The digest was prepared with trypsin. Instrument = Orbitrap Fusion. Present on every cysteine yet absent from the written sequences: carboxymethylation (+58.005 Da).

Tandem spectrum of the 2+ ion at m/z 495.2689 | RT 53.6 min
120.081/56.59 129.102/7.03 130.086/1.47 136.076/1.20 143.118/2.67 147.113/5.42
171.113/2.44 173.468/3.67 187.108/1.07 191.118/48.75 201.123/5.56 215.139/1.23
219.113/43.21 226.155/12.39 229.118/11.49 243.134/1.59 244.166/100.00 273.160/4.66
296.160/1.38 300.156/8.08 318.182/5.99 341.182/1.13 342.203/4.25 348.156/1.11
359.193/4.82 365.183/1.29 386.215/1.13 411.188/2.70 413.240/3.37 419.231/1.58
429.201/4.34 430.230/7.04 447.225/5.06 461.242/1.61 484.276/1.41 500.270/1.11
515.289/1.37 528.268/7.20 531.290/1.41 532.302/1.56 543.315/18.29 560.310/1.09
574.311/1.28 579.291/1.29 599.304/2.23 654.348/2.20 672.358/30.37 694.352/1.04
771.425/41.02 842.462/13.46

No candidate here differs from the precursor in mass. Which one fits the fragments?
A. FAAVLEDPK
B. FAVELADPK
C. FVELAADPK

(B)
Looking at matched b and y ions, we get 7 for A, 13 for B and 6 for C.

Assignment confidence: 0.99
Fragment annotation:
- immonium F, 120.081
- y1-H2O, 129.102
- y1-NH3, 130.086
- int(AV-CO), 143.118
- y1, 147.113
- int(AV), 171.113
- a2, 191.118
- int(VE-CO), 201.123
- int(EL-CO), 215.139
- b2, 219.113
- y2-H2O, 226.155
- int(VE), 229.118
- int(EL), 243.134
- y2, 244.166
- int(AVE), 300.156
- b3, 318.182
- y3-H2O, 341.182
- int(VEL), 342.203
- y3, 359.193
- y7++, 386.215
- int(AVEL), 413.240
- a4, 419.231
- int(ELAD), 429.201
- y4, 430.230
- b4, 447.225
- y5, 543.315
- b5, 560.310
- y6-H2O, 654.348
- y6, 672.358
- y7, 771.425
- y8, 842.462